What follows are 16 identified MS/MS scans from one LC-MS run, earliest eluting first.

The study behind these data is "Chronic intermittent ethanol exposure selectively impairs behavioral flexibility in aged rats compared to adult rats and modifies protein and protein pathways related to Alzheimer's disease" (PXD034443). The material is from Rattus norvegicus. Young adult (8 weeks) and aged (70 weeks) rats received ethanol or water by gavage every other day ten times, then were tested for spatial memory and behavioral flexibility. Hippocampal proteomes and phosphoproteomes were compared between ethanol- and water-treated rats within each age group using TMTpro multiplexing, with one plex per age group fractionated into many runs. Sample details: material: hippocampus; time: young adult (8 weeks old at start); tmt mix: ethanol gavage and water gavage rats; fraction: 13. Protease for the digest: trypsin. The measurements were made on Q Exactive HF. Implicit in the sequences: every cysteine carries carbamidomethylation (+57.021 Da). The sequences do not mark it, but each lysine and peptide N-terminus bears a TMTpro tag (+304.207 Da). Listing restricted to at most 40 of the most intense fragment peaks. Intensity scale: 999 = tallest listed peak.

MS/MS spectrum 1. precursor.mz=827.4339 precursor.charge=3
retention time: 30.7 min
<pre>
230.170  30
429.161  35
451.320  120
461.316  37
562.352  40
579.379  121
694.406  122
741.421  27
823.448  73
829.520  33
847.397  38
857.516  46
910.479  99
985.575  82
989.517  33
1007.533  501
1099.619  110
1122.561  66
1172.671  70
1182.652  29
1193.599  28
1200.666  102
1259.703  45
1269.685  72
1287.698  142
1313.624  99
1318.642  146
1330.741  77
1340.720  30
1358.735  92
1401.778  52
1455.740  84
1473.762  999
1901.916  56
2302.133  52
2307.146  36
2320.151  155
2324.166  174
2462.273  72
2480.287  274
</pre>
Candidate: RPEAVQNTSADPSEDQK
P(correct): 0.99
Modified residues: only the fixed ones
Chemical formula: C91[13C]14H172N26[15N]4O38
Calculated monoisotopic mass: 2479.2800 Da
Protein's organism: Rattus norvegicus
Annotation:
b11: 1473.762
y6: 1007.533
prec: 2480.287
b9: 1287.698
y3: 694.406
y2: 579.379
y1: 451.320
b7: 1099.619
b8: 1200.666
y5: 910.479
b10: 1358.735
b11-H2O: 1455.740
b6: 985.575
a10: 1330.741
y4: 823.448
b9-H2O: 1269.685
a8: 1172.671
y7: 1122.561
b15: 1901.916
b5: 857.516
a9: 1259.703
y2-NH3: 562.352
b1: 461.316
int. DPSE: 429.161
y6-H2O: 989.517
a5: 829.520
b10-H2O: 1340.720
b8-H2O: 1182.652
y8: 1193.599
b4-NH3: 741.421

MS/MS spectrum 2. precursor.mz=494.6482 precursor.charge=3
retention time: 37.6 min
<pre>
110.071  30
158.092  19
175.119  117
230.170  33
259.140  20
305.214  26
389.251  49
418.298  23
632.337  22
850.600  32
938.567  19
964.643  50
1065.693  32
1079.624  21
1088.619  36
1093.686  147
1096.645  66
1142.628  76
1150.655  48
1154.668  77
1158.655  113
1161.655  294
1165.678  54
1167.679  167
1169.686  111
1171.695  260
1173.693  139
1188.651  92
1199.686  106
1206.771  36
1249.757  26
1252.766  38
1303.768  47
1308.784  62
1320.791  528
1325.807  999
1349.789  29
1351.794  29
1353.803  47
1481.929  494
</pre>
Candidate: LKNEITR
P(correct): 0.90
Modified residues: only the fixed ones
Chemical formula: C53[13C]14H118N14[15N]4O18
Calculated monoisotopic mass: 1480.9223 Da
Protein's organism: Rattus norvegicus
Annotation:
prec: 1481.929
b4: 1093.686
y1: 175.119
b3: 964.643
y3: 389.251
b5: 1206.771
a4: 1065.693
b2: 850.600
whole tag: 305.214
b1: 418.298
y5: 632.337
y2-NH3: 259.140
y1-NH3: 158.092

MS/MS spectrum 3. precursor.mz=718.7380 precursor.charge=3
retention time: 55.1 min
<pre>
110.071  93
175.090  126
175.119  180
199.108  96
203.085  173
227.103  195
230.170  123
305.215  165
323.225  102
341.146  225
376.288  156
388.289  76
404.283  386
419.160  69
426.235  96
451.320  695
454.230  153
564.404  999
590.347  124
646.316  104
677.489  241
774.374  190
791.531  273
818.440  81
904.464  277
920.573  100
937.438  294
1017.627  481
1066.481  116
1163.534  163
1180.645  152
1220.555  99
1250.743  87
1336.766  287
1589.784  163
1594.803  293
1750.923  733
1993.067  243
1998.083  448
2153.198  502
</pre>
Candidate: VPMADKPGNTVNFR
P(correct): 0.90
Modified residues: only the fixed ones
Chemical formula: C83[13C]14H158N22[15N]4O26S
Calculated monoisotopic mass: 2153.1912 Da
Annotation:
y13: 1750.923
b1: 404.283
y9: 1336.766
y8: 904.464
y1: 175.119
whole tag: 305.215
a1: 376.288
b6: 1250.743
b5: 818.440

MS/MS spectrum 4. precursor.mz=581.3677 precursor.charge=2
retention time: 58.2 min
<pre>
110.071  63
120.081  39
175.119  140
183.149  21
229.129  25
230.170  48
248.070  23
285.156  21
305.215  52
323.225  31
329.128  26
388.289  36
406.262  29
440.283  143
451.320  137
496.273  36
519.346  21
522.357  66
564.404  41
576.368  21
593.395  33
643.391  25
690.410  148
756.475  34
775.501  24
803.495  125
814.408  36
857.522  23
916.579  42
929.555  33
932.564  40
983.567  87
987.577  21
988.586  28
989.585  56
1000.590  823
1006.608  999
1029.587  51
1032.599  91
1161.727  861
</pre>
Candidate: TIGNLIAR
P(correct): 0.90
Modified residues: only the fixed ones
Chemical formula: C45[13C]7H93N13[15N]2O14
Calculated monoisotopic mass: 1160.7202 Da
Protein's organism: Rattus norvegicus
Annotation:
prec: 1161.727
b4: 690.410
y1: 175.119
b5: 803.495
whole tag: 305.215
b6: 916.579
y7: 756.475
b1: 406.262
y2-NH3: 229.129
y6: 643.391
a5: 775.501
b2: 519.346
b3: 576.368

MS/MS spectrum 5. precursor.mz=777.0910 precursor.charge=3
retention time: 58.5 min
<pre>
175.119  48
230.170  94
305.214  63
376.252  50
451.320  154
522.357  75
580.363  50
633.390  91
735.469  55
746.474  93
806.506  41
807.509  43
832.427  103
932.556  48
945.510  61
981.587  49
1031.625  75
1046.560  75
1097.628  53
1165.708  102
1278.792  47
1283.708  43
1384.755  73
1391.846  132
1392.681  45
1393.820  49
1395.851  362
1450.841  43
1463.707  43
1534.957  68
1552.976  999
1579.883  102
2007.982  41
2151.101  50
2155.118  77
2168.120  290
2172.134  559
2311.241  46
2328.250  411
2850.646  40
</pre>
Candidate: KEACWTISNITAGNR
P(correct): 0.90
Modified residues: only the fixed ones
Chemical formula: C88[13C]14H167N25[15N]4O30S
Calculated monoisotopic mass: 2328.2505 Da
Annotation:
y8: 832.427
y10: 1046.560
b6: 1384.755
whole tag: 305.214
y9: 945.510
b4: 1097.628
y1: 175.119
y12: 1392.681
b5: 1283.708
y13: 1463.707

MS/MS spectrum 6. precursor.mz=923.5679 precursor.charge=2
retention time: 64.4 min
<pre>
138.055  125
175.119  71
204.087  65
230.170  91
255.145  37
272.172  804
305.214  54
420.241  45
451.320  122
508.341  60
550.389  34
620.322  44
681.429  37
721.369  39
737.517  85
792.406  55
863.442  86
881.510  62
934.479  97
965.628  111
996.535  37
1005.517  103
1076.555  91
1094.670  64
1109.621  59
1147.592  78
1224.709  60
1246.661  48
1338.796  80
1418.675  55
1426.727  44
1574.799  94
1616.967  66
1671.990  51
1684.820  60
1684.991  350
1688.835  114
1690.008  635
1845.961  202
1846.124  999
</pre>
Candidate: KLDEMLGK
P(correct): 0.90
Modified residues: only the fixed ones
Chemical formula: C64[13C]21H147N13[15N]6O22S
Calculated monoisotopic mass: 1845.1215 Da
Protein's organism: Rattus norvegicus
Annotation:
prec: 1846.124
y1: 451.320
b3: 965.628
b1: 737.517
b6: 1338.796
b4: 1094.670
y5: 881.510
y2: 508.341
y7: 1109.621
whole tag: 305.214
y6: 996.535

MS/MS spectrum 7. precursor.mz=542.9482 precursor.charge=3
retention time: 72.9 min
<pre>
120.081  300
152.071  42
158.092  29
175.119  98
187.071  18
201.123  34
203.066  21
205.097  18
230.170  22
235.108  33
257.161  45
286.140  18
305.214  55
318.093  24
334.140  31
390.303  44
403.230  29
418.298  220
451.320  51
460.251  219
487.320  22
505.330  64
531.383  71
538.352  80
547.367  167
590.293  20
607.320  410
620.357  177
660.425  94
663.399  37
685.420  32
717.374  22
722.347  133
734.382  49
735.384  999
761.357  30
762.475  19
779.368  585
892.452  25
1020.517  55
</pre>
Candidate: LSDDIGDFGEVR
P(correct): 0.99
Modified residues: only the fixed ones
Chemical formula: C64[13C]7H112N16[15N]2O25
Calculated monoisotopic mass: 1625.8222 Da
Protein's organism: Rattus norvegicus
Annotation:
b4: 735.384
y7: 779.368
y5: 607.320
imm F: 120.081
b1: 418.298
y4: 460.251
b3: 620.357
y6: 722.347
y1: 175.119
b2: 505.330
whole tag: 305.214
b7: 1020.517
y2-NH3: 257.161
a1: 390.303
int. FGE: 334.140
y7-H2O: 761.357
y1-NH3: 158.092
y3: 403.230
y8: 892.452
int. SDD: 318.093
b4-H2O: 717.374
b2-H2O: 487.320
int. SD: 203.066
y5-NH3: 590.293
int. GE: 187.071
int. FG: 205.097
int. DIG: 286.140

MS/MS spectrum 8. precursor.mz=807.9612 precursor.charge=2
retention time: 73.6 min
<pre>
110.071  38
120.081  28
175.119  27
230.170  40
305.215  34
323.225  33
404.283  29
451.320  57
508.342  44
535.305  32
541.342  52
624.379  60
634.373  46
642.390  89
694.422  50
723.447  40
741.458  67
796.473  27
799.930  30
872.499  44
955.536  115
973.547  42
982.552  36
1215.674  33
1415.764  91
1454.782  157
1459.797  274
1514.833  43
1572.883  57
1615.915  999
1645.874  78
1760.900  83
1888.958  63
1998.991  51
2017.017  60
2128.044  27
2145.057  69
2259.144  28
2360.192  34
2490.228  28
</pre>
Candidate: TEVWTWGK
P(correct): 0.90
Modified residues: only the fixed ones
Chemical formula: C64[13C]14H117N13[15N]4O19
Calculated monoisotopic mass: 1613.9063 Da
Protein's organism: Rattus norvegicus
Annotation:
y1: 451.320
y3: 694.422
b3: 634.373
y2: 508.342
whole tag: 305.215
b2: 535.305

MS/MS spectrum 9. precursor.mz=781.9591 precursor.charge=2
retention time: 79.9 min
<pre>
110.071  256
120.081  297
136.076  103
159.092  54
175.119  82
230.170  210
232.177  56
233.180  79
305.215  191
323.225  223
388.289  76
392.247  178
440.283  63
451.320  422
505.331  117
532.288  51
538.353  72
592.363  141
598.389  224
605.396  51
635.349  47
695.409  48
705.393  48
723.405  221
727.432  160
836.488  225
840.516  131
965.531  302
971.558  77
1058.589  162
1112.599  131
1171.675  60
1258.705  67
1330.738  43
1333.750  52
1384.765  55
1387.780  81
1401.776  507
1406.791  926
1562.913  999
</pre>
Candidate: SISMLEFK
P(correct): 0.99
Modified residues: only the fixed ones
Chemical formula: C59[13C]14H121N11[15N]4O19S
Calculated monoisotopic mass: 1561.9035 Da
Protein's organism: Rattus norvegicus
Annotation:
prec: 1562.913
y1: 451.320
b6: 965.531
imm F: 120.081
b5: 836.488
y2: 598.389
b4: 723.405
whole tag: 305.215
b1: 392.247
y6: 1058.589
y3: 727.432
b3: 592.363
y4: 840.516
b7: 1112.599
b2: 505.331
y5: 971.558
y7: 1171.675
b4-H2O: 705.393
a4: 695.409

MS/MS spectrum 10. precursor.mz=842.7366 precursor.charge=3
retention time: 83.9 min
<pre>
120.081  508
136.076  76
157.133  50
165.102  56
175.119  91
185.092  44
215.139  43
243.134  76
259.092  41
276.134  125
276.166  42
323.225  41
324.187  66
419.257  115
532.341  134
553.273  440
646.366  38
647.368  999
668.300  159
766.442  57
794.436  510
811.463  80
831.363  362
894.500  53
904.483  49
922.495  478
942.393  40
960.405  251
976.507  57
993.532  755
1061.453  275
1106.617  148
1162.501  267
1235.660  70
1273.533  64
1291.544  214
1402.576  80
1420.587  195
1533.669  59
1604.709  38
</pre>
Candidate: NLDFQALEETTEYDGGYTR
P(correct): 0.99
Modified residues: only the fixed ones
Chemical formula: C104[13C]7H165N25[15N]2O40
Calculated monoisotopic mass: 2525.1883 Da
Annotation:
b3: 647.368
b6: 993.532
b4: 794.436
imm F: 120.081
b5: 922.495
y5: 553.273
y7: 831.363
y9: 1061.453
y10: 1162.501
y8: 960.405
y11: 1291.544
y12: 1420.587
y6: 668.300
b7: 1106.617
b2: 532.341
int. FQ: 276.134
b1: 419.257
y1: 175.119
y12-H2O: 1402.576
int. LE: 243.134
imm Y: 136.076
b8: 1235.660
y11-H2O: 1273.533
y13: 1533.669
b6-NH3: 976.507
a4: 766.442
a5: 894.500
b5-H2O: 904.483
int. LE-CO: 215.139
y2: 276.166
int. EE: 259.092
y8-H2O: 942.393
y14: 1604.709

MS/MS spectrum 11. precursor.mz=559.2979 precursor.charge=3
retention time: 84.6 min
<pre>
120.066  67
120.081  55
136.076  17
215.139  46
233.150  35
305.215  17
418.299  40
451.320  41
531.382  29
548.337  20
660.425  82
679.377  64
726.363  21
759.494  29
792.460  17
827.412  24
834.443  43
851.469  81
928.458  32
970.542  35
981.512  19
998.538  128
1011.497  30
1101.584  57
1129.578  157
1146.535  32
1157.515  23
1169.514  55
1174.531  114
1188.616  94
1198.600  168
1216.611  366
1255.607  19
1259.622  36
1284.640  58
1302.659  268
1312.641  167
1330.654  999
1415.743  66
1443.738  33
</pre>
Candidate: RFNEFMSNILT
P(correct): 0.99
Modified residues: only the fixed ones
Chemical formula: C69[13C]7H119N17[15N]2O21S
Calculated monoisotopic mass: 1674.8724 Da
Protein's organism: Rattus norvegicus
Annotation:
b8: 1330.654
b7: 1216.611
a8: 1302.659
b7-H2O: 1198.600
b8-H2O: 1312.641
b6: 1129.578
b5: 998.538
a7: 1188.616
b4: 851.469
y1: 120.066
a9: 1415.743
a6: 1101.584
imm F: 120.081
y2-H2O: 215.139
b4-NH3: 834.443
y2: 233.150
a5: 970.542
b9: 1443.738
b5-NH3: 981.512
whole tag: 305.215
Probably mixed in: IIEVVDAIM[+15.9949]TTAQSHQR [z=4] - b2 531.382, b3 660.425, y6 726.363, b4 759.494, y7 827.412, y8 928.458, y11 1259.622

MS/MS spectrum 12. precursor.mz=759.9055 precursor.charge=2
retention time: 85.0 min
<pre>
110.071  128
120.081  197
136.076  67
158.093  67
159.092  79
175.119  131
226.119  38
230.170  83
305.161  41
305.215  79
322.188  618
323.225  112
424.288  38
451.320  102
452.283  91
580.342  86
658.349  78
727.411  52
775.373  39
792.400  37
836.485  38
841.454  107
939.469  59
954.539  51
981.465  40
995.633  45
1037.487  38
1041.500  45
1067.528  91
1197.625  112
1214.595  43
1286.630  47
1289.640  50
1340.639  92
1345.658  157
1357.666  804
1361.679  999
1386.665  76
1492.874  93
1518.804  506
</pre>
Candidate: FQFNLQDFR
P(correct): 0.99
Modified residues: only the fixed ones
Chemical formula: C65[13C]7H104N16[15N]2O18
Calculated monoisotopic mass: 1517.7952 Da
Protein's organism: Rattus norvegicus
Annotation:
y2: 322.188
prec: 1518.804
imm F: 120.081
y1: 175.119
b7: 1197.625
b4: 841.454
y8: 1067.528
b1: 452.283
b2: 580.342
whole tag: 305.215
y1-NH3: 158.093
y7: 939.469
b3: 727.411
b5: 954.539
y2-NH3: 305.161
y6-NH3: 775.373
a1: 424.288
y6: 792.400

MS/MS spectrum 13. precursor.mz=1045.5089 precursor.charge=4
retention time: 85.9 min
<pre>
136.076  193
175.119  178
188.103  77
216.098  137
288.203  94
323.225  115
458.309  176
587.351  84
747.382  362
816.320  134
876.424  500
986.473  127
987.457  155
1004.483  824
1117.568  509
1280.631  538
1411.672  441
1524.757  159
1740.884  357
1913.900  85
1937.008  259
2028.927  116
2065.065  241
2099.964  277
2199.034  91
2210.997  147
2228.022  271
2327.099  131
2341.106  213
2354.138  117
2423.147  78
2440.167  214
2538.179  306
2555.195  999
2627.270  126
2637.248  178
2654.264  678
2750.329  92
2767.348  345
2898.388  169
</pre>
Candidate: NTLQADAAHLESGQPVQCESDVIMYIQECEGLIR
P(correct): 0.90
Modified residues: only the fixed ones
Chemical formula: C170[13C]7H285N47[15N]2O61S3
Calculated monoisotopic mass: 4178.0043 Da
Protein's organism: Rattus norvegicus
Annotation:
y8: 1004.483
y10: 1280.631
y9: 1117.568
y7: 876.424
y11: 1411.672
y6: 747.382
b14: 1740.884
b21-H2O: 2538.179
b16: 1937.008
b17: 2065.065
imm Y: 136.076
y1: 175.119
b22-H2O: 2637.248
y4: 458.309
y12: 1524.757
y8-NH3: 987.457
y8-H2O: 986.473
b19: 2354.138
y2: 288.203
b23-H2O: 2750.329
y5: 587.351
b20-H2O: 2423.147

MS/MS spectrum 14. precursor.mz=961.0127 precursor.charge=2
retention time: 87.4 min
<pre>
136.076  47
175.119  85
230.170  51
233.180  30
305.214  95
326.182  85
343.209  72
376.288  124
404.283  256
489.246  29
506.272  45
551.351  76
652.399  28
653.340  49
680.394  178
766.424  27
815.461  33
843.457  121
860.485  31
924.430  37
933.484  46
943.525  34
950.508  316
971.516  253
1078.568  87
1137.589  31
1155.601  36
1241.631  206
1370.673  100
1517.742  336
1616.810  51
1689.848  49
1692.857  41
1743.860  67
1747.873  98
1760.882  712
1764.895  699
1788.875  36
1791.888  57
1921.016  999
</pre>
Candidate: VFEYQPSIFYPAR
P(correct): 0.99
Modified residues: only the fixed ones
Chemical formula: C87[13C]7H134N18[15N]2O23
Calculated monoisotopic mass: 1920.0106 Da
Protein's organism: Rattus norvegicus
Annotation:
prec: 1921.016
y12: 1517.742
y8: 950.508
b1: 404.283
b5: 971.516
y10: 1241.631
b3: 680.394
a1: 376.288
b4: 843.457
y11: 1370.673
whole tag: 305.214
y9: 1078.568
y3-NH3: 326.182
y1: 175.119
b2: 551.351
y3: 343.209
y5: 653.340
imm Y: 136.076
y8-NH3: 933.484
y4: 506.272
b7: 1155.601
a5: 943.525
a4: 815.461
b7-H2O: 1137.589
y4-NH3: 489.246
a3: 652.399
y6: 766.424

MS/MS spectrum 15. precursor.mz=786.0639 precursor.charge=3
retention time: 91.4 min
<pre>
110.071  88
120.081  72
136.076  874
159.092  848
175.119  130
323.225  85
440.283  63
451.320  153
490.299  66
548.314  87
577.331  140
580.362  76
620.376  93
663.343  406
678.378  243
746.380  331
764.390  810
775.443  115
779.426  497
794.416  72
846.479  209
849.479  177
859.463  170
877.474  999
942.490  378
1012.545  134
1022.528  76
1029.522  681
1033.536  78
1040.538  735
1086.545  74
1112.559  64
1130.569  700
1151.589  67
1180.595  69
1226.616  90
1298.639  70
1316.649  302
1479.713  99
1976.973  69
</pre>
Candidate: GWDTLYWTSYTTSTITR
P(correct): 0.99
Modified residues: only the fixed ones
Chemical formula: C102[13C]7H159N23[15N]2O33
Calculated monoisotopic mass: 2355.1708 Da
Protein's organism: Rattus norvegicus
Annotation:
b5: 877.474
imm Y: 136.076
imm W: 159.092
b4: 764.390
b6: 1040.538
y10: 1130.569
y9: 1029.522
y7: 779.426
b3: 663.343
y8: 942.490
b4-H2O: 746.380
y11: 1316.649
y6: 678.378
a5: 849.479
b5-H2O: 859.463
y5: 577.331
a6: 1012.545
y1: 175.119
y12: 1479.713
b7: 1226.616
b2: 548.314
b6-H2O: 1022.528
y11-H2O: 1298.639
y4: 490.299
y10-H2O: 1112.559

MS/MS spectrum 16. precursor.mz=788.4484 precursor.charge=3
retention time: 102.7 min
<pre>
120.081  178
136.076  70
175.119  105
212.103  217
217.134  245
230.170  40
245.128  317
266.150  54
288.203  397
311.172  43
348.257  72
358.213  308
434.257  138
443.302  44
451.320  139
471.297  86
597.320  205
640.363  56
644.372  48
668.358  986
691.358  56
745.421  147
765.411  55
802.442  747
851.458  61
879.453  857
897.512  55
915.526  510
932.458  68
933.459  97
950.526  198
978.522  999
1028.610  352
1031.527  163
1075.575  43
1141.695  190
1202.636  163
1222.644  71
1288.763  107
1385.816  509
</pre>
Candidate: EYAPNVPFLLIGTQIDLR
P(correct): 0.99
Modified residues: only the fixed ones
Chemical formula: C104[13C]7H176N24[15N]2O30
Calculated monoisotopic mass: 2362.3221 Da
Protein's organism: Rattus norvegicus
Annotation:
b6: 978.522
b3: 668.358
b5: 879.453
y7: 802.442
y8: 915.526
y12: 1385.816
y2: 288.203
y9: 1028.610
int. PF: 245.128
int. PFL: 358.213
int. PF-CO: 217.134
int. PN: 212.103
b2: 597.320
a6: 950.526
y10: 1141.695
imm F: 120.081
y6: 745.421
b1: 434.257
y11: 1288.763
y1: 175.119
int. PFLL: 471.297
b8: 1222.644
imm Y: 136.076
a5: 851.458
a3: 640.363
b4: 765.411
y8-H2O: 897.512
y5: 644.372
b7: 1075.575
int. PNV: 311.172